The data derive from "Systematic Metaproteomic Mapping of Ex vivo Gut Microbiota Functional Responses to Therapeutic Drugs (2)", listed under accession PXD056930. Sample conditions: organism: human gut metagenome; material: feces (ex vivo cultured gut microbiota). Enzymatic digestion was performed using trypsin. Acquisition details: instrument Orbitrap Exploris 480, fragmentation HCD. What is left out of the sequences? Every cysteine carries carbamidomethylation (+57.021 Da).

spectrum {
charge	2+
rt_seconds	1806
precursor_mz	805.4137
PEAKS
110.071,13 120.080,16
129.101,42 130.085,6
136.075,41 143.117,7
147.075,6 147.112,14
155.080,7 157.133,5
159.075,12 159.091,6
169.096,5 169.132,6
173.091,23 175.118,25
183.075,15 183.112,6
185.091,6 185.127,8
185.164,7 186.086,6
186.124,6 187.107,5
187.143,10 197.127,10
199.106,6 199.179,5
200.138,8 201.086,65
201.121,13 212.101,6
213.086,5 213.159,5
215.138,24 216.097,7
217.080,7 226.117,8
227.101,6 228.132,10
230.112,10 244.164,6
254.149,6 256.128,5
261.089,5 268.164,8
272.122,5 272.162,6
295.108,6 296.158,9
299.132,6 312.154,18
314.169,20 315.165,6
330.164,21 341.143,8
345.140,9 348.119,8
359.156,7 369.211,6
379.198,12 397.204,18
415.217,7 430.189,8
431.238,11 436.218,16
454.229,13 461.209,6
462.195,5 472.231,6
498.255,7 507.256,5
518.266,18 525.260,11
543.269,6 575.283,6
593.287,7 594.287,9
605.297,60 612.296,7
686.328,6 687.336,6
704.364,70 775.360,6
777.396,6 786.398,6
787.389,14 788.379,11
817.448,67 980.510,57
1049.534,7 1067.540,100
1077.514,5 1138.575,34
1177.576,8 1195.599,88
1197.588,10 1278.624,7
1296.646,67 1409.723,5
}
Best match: EALTGASYIVSSGGAAR (99%)
Modified residues: none
Chemical formula: C68H112N20O25
Monoisotopic mass: 1608.8107 Da
Matched intensity: 66%
Precursor neutral mass: 1608.813 Da
Order taken from the database: E1-A2, G13-A16
Peak labels: 136.08 -> imm(Y), 157.13 -> internal-AL-CO, 159.08 -> internal-TG, 169.10 -> internal-VS-H2O, 173.09 -> a2, 175.12 -> y1, 183.08 -> b2-H2O, 185.13 -> internal-AL, 185.16 -> internal-IV-CO, 186.09 -> internal-GGA, 187.11 -> internal-VS, 187.14 -> internal-LT-CO, 197.13 -> internal-LT-H2O, 201.09 -> b2, 212.10 -> internal-TGA-H2O, 213.16 -> internal-IV, 215.14 -> internal-LT, 216.10 -> internal-GAS, 230.11 -> internal-TGA, 296.16 -> b3-H2O, 314.17 -> b3, 397.20 -> b4-H2O, 415.22 -> b4, 431.24 -> y5, 454.23 -> b5-H2O, 518.27 -> y6, 525.26 -> b6-H2O, 543.27 -> b6, 605.30 -> y7, 612.30 -> b7-H2O, 687.34 -> y8-NH3, 704.36 -> y8, 775.36 -> b8-H2O, 817.45 -> y9, 980.51 -> y10, 1049.53 -> y11-H2O, 1067.54 -> y11, 1138.58 -> y12, 1195.60 -> y13, 1278.62 -> y14-H2O, 1296.65 -> y14, 1409.72 -> y15